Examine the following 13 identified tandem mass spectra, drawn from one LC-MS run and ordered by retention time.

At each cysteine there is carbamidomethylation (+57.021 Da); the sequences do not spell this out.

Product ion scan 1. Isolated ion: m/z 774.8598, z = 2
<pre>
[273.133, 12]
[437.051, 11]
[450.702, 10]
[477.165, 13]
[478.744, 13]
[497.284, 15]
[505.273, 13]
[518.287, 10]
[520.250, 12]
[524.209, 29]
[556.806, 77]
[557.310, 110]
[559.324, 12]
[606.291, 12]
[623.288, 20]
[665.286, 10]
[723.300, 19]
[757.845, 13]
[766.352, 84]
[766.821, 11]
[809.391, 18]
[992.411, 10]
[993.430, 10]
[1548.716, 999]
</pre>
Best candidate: HAEADAQPGDERPR (probable)
Chemical formula: C62H97N23O24 | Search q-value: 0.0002 | Protein: Phosphoenolpyruvate carboxylase (ppc, Q9A871) | Organism: Caulobacter vibrioides
Fragment annotation: 524.209 b5 | 557.310 y4 | 606.291 y11^2 | 723.300 b7 | 766.352 prec-NH3^2 | 809.391 y7-NH3 | 992.411 b10 | 1548.716 prec

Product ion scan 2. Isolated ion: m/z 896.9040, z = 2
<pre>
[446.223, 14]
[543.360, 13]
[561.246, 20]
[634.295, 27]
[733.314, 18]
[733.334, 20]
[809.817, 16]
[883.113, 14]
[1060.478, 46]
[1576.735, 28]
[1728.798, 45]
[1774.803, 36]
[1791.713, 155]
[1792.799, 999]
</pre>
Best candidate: TDKTDTAPEGETPM[Oxidation]QR (probable)
Chemical formula: C71H117N21O31S | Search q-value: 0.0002 | Protein: Uncharacterized protein (CCNA_01079, A0A0H3C8K8) | Organism: Caulobacter vibrioides
Fragment annotation: 446.223 b4 | 561.246 b5 | 733.334 b7 | 1060.478 y9 | 1576.735 y14 | 1792.799 prec

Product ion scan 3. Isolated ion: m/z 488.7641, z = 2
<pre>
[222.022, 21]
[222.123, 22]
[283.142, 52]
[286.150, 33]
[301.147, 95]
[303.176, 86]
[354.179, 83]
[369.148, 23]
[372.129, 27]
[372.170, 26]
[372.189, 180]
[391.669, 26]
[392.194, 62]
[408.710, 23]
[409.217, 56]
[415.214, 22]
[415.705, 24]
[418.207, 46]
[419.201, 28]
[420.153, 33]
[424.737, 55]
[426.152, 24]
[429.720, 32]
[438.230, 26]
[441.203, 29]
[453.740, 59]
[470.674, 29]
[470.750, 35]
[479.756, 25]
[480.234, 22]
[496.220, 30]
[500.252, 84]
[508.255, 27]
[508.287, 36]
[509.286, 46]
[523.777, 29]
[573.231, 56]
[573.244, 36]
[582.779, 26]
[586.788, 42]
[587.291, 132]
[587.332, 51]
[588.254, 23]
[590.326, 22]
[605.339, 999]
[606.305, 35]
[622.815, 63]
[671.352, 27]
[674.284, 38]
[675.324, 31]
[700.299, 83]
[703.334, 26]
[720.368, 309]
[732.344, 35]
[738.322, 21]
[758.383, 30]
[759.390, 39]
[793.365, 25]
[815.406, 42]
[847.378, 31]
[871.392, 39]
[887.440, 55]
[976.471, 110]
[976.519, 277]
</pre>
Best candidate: AGKDPVAYR (secure)
Chemical formula: C43H69N13O13 | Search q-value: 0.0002 | Protein: Aerobic-type carbon monoxide dehydrogenase, large subunit CoxL (CCNA_00021, A0A0H3C4A2) | Organism: Caulobacter vibrioides
Fragment annotation: 303.176 y5^2 | 354.179 b4-H2O | 372.189 b4 | 392.194 y3-NH3 | 409.217 y3 | 424.737 y7^2 | 479.756 prec-H2O^2 | 508.287 y4 | 605.339 y5 | 703.334 y6-NH3 | 720.368 y6 | 976.519 prec

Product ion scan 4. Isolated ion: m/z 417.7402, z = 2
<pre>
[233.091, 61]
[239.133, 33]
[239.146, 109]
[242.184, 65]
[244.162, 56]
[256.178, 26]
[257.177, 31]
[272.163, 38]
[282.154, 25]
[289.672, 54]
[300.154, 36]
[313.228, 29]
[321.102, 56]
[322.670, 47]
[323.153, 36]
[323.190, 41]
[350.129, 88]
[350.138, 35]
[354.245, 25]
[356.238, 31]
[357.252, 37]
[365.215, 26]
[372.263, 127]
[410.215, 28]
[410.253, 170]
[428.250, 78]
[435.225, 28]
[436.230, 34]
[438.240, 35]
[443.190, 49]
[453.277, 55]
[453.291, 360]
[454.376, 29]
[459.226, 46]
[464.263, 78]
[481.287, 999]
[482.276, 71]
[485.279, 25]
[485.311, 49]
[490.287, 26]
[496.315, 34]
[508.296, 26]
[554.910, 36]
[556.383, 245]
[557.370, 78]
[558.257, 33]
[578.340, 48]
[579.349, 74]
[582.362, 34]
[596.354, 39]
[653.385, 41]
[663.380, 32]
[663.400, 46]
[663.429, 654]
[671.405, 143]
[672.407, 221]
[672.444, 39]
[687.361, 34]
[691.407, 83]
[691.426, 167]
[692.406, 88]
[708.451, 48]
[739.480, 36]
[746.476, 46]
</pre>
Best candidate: YDALKPK (probable)
Chemical formula: C39H63N9O11 | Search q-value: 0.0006 | Protein: Molybdate-binding protein (CCNA_00331, A0A0H3C4A9) | Organism: Caulobacter vibrioides
Fragment annotation: 244.162 y2 | 350.138 b3 | 372.263 y3 | 556.383 y5 | 653.385 y6-H2O | 671.405 y6

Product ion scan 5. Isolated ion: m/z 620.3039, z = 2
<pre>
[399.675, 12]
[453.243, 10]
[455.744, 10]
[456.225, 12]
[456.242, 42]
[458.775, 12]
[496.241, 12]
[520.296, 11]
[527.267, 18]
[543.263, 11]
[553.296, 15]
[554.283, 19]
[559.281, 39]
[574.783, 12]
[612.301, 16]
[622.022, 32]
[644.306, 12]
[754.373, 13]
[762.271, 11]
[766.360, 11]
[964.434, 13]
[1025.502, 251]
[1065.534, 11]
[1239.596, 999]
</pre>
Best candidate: VDDRDLYSTR (probable)
Chemical formula: C51H82N16O20 | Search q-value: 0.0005 | Protein: TonB-dependent receptor (CCNA_03263, A0A0H3CCQ2) | Organism: Caulobacter vibrioides
Fragment annotation: 455.744 y7^2 | 754.373 y6 | 964.434 b8 | 1025.502 y8 | 1239.596 prec

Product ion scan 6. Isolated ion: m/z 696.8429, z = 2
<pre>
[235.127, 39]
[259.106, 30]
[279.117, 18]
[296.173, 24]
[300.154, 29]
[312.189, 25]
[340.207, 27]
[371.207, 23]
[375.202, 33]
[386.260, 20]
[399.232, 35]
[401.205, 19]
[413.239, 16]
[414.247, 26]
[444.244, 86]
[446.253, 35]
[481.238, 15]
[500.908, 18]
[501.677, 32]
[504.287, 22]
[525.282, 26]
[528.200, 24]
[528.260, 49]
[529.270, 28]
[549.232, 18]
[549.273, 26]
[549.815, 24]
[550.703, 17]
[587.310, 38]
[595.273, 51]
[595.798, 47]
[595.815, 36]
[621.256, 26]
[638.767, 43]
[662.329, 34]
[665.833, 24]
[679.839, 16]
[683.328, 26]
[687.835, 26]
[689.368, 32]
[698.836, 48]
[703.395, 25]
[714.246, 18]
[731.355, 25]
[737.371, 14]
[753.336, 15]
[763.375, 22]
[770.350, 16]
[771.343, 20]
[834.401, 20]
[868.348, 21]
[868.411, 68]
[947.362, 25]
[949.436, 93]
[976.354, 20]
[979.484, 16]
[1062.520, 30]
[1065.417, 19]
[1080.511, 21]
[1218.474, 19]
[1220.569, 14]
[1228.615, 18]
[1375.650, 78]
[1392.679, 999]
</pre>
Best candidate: SDKIGETMALGDR (probable)
Chemical formula: C56H97N17O22S | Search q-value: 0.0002 | Protein: TetR-family transcriptional regulator (CCNA_01248, A0A0H3C8Z6) | Organism: Caulobacter vibrioides
Fragment annotation: 444.244 b4 | 595.815 y11^2 | 662.329 y6 | 687.835 prec-H2O^2 | 731.355 b7 | 763.375 y7 | 949.436 y9 | 1062.520 y10 | 1392.679 prec

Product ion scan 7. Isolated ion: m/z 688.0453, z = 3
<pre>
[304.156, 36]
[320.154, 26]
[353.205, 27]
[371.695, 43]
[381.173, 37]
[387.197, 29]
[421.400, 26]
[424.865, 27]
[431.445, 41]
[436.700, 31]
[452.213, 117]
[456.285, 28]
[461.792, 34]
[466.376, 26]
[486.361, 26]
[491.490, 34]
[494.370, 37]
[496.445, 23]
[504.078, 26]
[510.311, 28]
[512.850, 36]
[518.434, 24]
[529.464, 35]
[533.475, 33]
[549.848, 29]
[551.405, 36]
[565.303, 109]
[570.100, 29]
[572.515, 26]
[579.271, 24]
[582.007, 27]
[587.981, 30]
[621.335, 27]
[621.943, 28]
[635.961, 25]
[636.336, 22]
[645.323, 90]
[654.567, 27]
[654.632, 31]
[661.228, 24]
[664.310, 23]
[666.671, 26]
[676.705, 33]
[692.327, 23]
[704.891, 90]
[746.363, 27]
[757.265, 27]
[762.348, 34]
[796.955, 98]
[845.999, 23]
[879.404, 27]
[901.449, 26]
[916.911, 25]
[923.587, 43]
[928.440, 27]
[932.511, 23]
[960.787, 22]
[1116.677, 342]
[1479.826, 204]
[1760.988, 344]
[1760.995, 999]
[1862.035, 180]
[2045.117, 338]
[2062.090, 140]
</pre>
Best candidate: EATPALAYEPPPVEKPKPK (probable)
Chemical formula: C96H152N22O28 | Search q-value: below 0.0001 | Protein: Uncharacterized protein (CCNA_03900, A0A0H3IA83) | Organism: Caulobacter vibrioides
Fragment annotation: 381.173 b4-H2O | 452.213 b5-H2O | 461.792 y8^2 | 510.311 y9^2 | 565.303 b6-H2O | 636.336 b7-H2O | 645.323 internal PALAYE | 704.891 y12^2 | 796.955 y14^2 | 928.440 b9-H2O | 1116.677 y10 | 1479.826 y13 | 1760.995 y16 | 1862.035 y17

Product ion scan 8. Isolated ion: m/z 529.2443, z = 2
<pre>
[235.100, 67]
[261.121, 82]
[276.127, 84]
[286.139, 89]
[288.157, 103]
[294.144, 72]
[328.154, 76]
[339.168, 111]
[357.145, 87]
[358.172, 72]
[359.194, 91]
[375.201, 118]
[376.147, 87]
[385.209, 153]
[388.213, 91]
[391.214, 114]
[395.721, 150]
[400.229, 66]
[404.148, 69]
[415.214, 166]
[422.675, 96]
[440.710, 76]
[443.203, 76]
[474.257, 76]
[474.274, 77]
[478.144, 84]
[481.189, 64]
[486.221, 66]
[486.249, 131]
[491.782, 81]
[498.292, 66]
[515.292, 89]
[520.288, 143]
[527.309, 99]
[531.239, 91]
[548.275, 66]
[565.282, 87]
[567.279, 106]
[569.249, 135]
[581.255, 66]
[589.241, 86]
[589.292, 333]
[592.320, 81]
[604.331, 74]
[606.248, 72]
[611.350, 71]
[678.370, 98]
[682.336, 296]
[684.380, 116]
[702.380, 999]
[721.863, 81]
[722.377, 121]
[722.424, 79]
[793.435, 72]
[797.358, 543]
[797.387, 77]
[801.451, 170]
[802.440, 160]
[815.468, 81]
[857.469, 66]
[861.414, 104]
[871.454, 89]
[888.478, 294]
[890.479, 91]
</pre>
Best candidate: LM[Oxidation]DLACYR (probable)
Chemical formula: C44H72N12O14S2 | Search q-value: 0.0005 | Protein: Small ribosomal subunit protein uS13 (rpsM, B8H4F6) | Organism: Caulobacter vibrioides
Fragment annotation: 376.147 b3 | 481.189 y3-NH3 | 569.249 y4 | 682.336 y5 | 797.358 y6

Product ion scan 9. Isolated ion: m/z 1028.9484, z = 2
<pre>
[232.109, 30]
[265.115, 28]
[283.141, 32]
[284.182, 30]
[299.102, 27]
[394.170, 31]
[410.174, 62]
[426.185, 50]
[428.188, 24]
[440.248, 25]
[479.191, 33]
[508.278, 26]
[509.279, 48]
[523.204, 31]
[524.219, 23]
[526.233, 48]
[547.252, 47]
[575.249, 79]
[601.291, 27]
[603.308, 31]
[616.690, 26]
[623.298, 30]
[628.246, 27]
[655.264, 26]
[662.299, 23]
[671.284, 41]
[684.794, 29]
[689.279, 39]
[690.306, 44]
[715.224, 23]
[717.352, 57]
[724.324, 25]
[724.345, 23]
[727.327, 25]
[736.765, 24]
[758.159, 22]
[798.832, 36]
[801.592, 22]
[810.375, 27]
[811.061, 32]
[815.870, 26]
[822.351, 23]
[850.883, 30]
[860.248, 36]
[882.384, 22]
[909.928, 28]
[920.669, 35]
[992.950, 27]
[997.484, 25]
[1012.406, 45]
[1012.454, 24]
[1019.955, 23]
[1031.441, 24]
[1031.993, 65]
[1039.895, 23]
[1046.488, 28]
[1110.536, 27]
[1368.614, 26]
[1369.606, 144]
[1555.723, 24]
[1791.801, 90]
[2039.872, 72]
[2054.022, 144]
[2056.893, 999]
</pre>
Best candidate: YTYFNPNCTTATDPTYK (probable)
Chemical formula: C92H129N21O31S | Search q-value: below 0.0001 | Protein: Cytochrome c family protein (CCNA_00593, A0A0H3C5U3) | Organism: Caulobacter vibrioides
Fragment annotation: 265.115 b2 | 410.174 b3-H2O | 428.188 b3 | 508.278 y4 | 547.252 a4 | 575.249 b4 | 623.298 y5 | 671.284 b5-H2O | 724.345 y6 | 882.384 b7-H2O | 997.484 y9 | 1019.955 prec-H2O^2 | 1368.614 y12 | 2056.893 prec

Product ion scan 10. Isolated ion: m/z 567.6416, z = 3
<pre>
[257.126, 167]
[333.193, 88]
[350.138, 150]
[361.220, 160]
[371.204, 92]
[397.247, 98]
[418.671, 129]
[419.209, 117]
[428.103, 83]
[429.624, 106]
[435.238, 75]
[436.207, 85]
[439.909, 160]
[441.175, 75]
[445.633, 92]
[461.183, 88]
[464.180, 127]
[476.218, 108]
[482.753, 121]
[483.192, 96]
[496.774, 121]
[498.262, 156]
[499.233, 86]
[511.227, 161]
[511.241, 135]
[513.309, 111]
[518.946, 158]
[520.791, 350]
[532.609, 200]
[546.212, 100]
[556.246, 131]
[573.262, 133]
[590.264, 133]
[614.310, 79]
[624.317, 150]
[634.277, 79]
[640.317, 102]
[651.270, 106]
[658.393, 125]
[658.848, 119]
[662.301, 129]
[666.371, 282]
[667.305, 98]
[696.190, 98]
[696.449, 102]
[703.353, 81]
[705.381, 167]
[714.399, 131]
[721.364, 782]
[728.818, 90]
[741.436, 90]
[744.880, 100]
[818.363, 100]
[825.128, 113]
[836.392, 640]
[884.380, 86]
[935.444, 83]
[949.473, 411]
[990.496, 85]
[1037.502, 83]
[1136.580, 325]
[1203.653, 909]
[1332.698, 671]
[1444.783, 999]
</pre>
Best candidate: AGQIQYGEIPALERR (probable)
Chemical formula: C74H121N23O23 | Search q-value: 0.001 | Protein: Chaperone protein ClpB (clpB, Q9A9T4) | Organism: Caulobacter vibrioides
Fragment annotation: 257.126 b3 | 498.262 b5 | 520.791 y9^2 | 714.399 y12-NH3^2 | 741.436 y6 | 1203.653 y10 | 1444.783 y12

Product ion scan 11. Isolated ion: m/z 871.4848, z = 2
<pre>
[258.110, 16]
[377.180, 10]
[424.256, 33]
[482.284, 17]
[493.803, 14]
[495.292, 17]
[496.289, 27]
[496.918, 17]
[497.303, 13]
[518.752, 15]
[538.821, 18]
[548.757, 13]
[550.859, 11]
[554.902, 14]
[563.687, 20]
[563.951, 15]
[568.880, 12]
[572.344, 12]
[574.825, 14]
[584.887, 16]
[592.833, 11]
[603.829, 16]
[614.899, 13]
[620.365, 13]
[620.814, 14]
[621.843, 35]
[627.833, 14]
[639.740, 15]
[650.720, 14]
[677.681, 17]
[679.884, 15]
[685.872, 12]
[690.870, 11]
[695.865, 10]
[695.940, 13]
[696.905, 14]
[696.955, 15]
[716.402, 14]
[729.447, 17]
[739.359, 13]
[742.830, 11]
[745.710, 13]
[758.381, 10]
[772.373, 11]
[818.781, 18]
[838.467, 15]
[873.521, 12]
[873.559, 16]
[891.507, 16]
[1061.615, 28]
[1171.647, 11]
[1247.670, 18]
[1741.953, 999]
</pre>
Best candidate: APAAALGEGLYRPGSLAK (probable)
Chemical formula: C78H128N22O23 | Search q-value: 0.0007 | Protein: Potassium binding protein Kbp (CCNA_02779, A0A0H3C9Z0) | Organism: Caulobacter vibrioides
Fragment annotation: 495.292 b6 | 572.344 y6 | 716.402 y14^2 | 891.507 y8 | 1061.615 y10 | 1247.670 y12 | 1741.953 prec

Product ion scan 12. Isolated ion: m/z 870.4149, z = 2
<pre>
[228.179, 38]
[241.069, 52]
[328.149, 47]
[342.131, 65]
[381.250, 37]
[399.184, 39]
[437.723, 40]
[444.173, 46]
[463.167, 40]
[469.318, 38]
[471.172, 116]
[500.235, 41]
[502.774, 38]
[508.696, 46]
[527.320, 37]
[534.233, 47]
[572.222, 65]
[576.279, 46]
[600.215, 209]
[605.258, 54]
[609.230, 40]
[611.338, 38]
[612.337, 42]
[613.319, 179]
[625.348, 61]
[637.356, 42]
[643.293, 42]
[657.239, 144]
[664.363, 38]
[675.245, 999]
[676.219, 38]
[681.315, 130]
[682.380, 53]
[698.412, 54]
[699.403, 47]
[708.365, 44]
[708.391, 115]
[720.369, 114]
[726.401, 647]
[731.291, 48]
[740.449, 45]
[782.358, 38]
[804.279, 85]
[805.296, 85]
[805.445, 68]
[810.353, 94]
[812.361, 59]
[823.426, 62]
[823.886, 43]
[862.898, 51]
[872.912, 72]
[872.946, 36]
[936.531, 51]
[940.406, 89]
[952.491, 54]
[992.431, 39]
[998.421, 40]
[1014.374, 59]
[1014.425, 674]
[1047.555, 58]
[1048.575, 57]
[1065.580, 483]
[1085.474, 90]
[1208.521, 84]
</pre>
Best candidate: ILTPETAPLEPDEEEG (probable)
Chemical formula: C75H118N16O31 | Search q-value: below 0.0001 | Protein: DNA polymerase III subunit gamma/tau (dnaX, A0A0H3C6E2) | Organism: Caulobacter vibrioides
Fragment annotation: 328.149 internal TPE | 342.131 internal EPD | 399.184 internal PETA | 463.167 y4 | 471.172 internal EPDE | 600.215 internal PDEEE | 637.356 b6-H2O | 657.239 y6-H2O | 675.245 y6 | 708.391 b7-H2O | 726.401 b7 | 804.279 y7 | 805.445 b8-H2O | 936.531 b9 | 1014.425 y9 | 1047.555 b10-H2O | 1065.580 b10 | 1085.474 y10

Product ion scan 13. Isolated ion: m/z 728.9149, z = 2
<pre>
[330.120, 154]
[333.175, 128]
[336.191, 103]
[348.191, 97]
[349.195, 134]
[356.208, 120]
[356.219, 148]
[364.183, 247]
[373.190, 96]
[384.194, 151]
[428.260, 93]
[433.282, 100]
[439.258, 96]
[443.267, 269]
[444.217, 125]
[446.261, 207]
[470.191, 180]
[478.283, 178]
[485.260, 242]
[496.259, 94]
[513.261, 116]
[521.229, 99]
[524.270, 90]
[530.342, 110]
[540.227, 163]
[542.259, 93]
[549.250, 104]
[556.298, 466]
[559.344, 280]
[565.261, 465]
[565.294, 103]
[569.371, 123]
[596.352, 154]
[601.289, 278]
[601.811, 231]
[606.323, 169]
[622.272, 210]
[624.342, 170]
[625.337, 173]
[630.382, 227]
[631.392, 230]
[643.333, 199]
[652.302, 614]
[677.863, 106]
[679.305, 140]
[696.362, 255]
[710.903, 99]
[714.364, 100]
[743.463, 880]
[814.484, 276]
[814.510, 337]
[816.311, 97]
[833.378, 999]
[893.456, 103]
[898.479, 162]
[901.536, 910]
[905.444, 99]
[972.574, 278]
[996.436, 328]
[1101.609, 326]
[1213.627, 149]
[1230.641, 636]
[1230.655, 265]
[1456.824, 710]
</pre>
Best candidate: LIEEASALALIGEK (secure)
Chemical formula: C65H113N15O22 | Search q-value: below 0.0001 | Protein: Sensor protein FixL (fixL, A0A0H3C7U2) | Organism: Caulobacter vibrioides
Fragment annotation: 333.175 y3 | 356.219 b3 | 446.261 y4 | 478.283 y10-NH3^2 | 485.260 b4 | 556.298 b5 | 559.344 y5 | 630.382 y6 | 643.333 b6 | 696.362 b7-H2O | 714.364 b7 | 743.463 y7 | 814.510 y8 | 898.479 b9 | 901.536 y9 | 972.574 y10 | 1101.609 y11 | 1213.627 y12-NH3 | 1230.655 y12 | 1456.824 prec

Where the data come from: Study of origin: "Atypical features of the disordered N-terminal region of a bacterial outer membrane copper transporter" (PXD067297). The sample under study is from Caulobacter vibrioides NA1000. Sample conditions: strain: NA1000; medium: PYE. The sample was digested using trypsin. Instrument = timsTOF Pro.